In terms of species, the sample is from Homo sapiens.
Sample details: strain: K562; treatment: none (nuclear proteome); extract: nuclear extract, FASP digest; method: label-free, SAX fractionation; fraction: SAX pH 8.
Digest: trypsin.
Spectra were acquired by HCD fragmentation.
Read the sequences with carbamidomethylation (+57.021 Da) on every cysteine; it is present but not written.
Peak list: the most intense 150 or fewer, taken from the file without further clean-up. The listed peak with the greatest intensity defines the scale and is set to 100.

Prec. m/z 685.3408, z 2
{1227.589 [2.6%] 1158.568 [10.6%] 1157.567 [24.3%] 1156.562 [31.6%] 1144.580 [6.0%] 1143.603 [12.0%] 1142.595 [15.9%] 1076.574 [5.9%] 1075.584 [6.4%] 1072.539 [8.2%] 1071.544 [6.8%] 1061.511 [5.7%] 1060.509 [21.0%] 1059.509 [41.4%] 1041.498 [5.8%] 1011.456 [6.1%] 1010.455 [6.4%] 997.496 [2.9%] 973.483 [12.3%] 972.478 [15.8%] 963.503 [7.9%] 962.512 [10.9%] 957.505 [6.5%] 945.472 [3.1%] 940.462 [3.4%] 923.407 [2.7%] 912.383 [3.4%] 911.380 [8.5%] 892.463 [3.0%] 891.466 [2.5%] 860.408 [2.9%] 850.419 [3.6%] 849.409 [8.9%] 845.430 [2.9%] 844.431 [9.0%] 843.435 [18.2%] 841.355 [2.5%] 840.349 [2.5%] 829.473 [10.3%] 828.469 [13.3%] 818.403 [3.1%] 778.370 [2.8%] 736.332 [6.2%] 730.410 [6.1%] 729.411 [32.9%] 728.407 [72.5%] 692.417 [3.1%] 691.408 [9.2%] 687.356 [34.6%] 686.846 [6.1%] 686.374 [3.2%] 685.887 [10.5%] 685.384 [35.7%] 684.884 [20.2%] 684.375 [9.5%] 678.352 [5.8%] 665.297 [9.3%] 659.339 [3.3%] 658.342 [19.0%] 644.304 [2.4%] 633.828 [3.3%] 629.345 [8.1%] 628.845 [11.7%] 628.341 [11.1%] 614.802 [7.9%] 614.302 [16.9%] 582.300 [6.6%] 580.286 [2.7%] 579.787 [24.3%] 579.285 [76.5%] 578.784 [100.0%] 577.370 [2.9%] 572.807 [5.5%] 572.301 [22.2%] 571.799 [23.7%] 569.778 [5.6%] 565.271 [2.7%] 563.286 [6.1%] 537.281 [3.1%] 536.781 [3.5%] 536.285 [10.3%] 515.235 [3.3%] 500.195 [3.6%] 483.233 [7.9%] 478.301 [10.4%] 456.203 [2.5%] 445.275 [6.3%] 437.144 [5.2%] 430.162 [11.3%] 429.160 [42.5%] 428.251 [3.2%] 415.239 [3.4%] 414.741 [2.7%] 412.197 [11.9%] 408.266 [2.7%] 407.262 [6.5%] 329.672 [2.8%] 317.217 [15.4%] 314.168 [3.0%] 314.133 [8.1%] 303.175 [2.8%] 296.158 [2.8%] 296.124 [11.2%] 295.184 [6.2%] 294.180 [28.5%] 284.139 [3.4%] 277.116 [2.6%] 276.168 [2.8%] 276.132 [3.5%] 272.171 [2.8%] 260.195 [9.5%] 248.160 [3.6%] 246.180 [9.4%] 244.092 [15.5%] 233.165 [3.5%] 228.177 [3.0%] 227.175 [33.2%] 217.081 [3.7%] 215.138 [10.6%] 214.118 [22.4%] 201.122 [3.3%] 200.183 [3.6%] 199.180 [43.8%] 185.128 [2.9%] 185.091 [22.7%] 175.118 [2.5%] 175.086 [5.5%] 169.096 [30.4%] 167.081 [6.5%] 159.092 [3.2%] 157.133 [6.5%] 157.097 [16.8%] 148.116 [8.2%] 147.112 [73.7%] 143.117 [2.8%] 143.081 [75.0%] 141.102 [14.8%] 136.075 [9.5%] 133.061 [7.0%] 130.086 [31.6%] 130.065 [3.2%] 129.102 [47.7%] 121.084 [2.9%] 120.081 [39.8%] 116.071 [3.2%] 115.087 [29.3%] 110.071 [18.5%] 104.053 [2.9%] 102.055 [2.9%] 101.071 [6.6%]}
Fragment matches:
147.112: y_1 +K
246.180: y_2 +V
317.217: y_3 +A
445.275: y_4 +Q
728.407: y_6 +PW
843.435: y_7 +D
972.478: y_8 +E
1059.509: y_9 +S
1156.562: y_10 +P
578.784: y_10++
1227.589: y_11 +A
614.302: y_11++
143.081: b_2 +AA
214.118: b_3 +A
129.102: y_1-H2O
130.086: y_1-NH3
428.251: y_4-NH3
1041.498: y_9-H2O
569.778: y_10-H2O++
115.087: a_2
141.102: int(AP-CO)
157.097: int(PS-CO)
167.081: int(PS-H2O)
169.096: int(AP)
185.091: int(PS)
217.081: int(SE)
284.139: int(PW)
296.124: int(PSE-H2O)
314.133: int(PSE)
412.197: int(PWQ)
429.160: int(PSED)
483.233: int(PWQA)
582.300: int(PWQAV)
101.071: imm Q
102.055: imm E
159.092: imm W
148.116: y_1 iso1
430.162: int(PSED) iso1
579.285: y_10++ iso1
579.787: y_10++ iso2
580.286: y_10++ iso3
614.802: y_11++ iso1
729.411: y_6 iso1
730.410: y_6 iso2
973.483: y_8 iso1
1060.509: y_9 iso1
1061.511: y_9 iso2
1157.567: y_10 iso1
1158.568: y_10 iso2
Matches:
  AAAPSEDPWQAVK [99%]
Mods: none | Molecular formula: C61H92N16O20 | Intensity explained: 57% | Bonds covered: 10 of 12 | Source protein: Histone-lysine N-methyltransferase, H3 lysine-36 specific (NSD1, Q96L73) | Observed mass: 1368.667 Da | Order taken from the database: P8-W9